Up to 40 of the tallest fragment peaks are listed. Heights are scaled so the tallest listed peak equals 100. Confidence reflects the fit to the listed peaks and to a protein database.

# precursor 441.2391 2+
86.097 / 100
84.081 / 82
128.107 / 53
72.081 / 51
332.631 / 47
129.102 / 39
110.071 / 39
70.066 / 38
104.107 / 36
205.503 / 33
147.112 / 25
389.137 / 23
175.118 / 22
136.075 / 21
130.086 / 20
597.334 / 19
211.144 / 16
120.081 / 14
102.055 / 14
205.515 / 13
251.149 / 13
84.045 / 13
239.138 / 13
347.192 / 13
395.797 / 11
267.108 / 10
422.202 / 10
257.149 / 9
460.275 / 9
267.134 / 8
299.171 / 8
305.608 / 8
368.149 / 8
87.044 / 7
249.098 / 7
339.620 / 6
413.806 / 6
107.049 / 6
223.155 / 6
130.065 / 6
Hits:
1. [+42.0106]-LEHLAEK, 80%
Fragment annotation: 84.045: immonium E-H2O, 84.081: immonium K-NH3, 86.097: immonium L/I, 102.055: immonium E, 110.071: immonium H, 128.107: a1, 129.102: y1-H2O, 130.086: y1-NH3, 147.112: y1, 257.149: a2, 267.134: b2-H2O, 299.171: y5(2+), 347.192: y3, 422.202: b3, 460.275: y4, 597.334: y5

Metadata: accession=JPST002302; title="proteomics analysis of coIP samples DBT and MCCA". In terms of species, the sample is from Mus musculus. The sample: treatment: anti-MCCA antibody pull-down. The protein sample was treated with trypsin for digestion. Which instrument and fragmentation? Q Exactive and HCD.